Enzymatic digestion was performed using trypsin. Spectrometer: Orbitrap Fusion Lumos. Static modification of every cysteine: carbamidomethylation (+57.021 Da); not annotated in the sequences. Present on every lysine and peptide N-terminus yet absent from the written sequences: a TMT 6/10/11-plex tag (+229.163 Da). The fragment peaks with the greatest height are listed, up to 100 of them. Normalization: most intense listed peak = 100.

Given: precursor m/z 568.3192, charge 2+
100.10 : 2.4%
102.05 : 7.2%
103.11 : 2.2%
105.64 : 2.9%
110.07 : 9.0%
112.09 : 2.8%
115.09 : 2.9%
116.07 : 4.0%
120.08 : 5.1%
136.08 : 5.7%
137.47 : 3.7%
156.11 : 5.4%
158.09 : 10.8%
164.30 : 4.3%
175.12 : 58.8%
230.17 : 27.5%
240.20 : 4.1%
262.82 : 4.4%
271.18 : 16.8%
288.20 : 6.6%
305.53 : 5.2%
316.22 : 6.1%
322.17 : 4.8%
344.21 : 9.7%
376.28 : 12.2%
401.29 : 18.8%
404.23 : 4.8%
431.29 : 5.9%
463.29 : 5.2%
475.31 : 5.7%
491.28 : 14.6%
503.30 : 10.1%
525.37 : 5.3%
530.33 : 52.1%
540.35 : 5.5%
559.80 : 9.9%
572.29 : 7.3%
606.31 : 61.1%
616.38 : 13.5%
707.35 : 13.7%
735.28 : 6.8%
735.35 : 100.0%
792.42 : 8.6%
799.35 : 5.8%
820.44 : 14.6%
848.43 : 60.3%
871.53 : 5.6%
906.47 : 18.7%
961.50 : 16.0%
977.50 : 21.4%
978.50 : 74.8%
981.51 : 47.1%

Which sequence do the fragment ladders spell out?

Converting the precursor at m/z 568.3192 (2+) to neutral mass gives 1134.624 Da.

Series: y; read from: C-terminus; start: water plus a proton (19.018):
y1 175.12: +156.10 = R
y2 288.20: +113.08 = L/I
y3 401.29: +113.09 = L/I
y4 530.33: +129.04 = E
y6 792.42: +262.09 = a gap that may be D + F, or M + M (this step gives no order)
From the last y ion to the whole peptide (MH+): 343.21 = N with the terminal +229.16

From the N-terminus, the b series, with one proton (1.007) as its origin:
b1 344.21: +343.20 = N with the terminal +229.16
b2 491.28: +147.07 = F
b3 606.31: +115.03 = D
b4 735.35: +129.04 = E
b5 848.43: +113.08 = L/I
Taking water and the last b ion from MH+ leaves 269.19 = a gap that may be L/I + R (this step gives no order)

Sequence matched: NFDEILR (theoretical mass 1134.624 Da). The masses do not tell L from I, so that choice is not read from the ladders.

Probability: 0.99
Assigned peaks: 102.05 Imm-E | 112.09 Imm-R-NH3 | 120.08 Imm-F | 158.09 y1-NH3 | 175.12 y1 | 230.17 tag ion | 271.18 y2-NH3 | 288.20 y2 | 316.22 a1 | 344.21 b1 | 401.29 y3 | 463.29 a2 | 491.28 b2 | 530.33 y4 | 559.80 precursor-NH3++ | 606.31 b3 | 707.35 a4 | 735.35 b4 | 792.42 y6 | 820.44 a5 | 848.43 b5